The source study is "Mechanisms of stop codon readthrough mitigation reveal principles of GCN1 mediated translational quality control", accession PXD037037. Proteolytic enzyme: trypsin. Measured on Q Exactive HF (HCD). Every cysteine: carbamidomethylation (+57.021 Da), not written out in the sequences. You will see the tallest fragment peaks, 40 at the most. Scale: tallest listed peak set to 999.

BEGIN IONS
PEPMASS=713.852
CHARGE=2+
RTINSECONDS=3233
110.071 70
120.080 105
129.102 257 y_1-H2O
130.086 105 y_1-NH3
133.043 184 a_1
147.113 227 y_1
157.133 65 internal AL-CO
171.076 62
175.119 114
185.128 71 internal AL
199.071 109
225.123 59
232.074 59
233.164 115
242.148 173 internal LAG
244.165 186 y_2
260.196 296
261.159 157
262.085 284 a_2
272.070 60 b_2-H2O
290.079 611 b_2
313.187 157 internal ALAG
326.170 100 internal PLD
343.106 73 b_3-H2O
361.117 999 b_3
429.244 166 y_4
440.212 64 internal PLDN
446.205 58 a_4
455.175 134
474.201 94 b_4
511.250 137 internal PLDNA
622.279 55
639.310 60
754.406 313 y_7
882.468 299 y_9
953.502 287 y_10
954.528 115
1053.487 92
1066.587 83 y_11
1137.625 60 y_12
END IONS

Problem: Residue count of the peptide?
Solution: Its length is 14 residues.

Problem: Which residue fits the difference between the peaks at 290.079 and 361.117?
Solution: That is a gap of 71.038, so it matches alanine (A) (residue mass 71.037).

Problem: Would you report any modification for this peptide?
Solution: No, nothing to report.

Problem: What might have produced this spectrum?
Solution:
#1 CEALAGAPLDNAPK (very strong)

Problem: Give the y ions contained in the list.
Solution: y1, y2, y4, y7, y9, y10, y11 and y12.

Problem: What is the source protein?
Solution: Large ribosomal subunit protein bL12m (MRPL12, P52815, Homo sapiens), residues 45 to 58.

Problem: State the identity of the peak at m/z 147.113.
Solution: m/z 147.113 corresponds to y_1, i.e. the last residue (K), charge 1+.

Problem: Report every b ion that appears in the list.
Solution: b2, b3 and b4.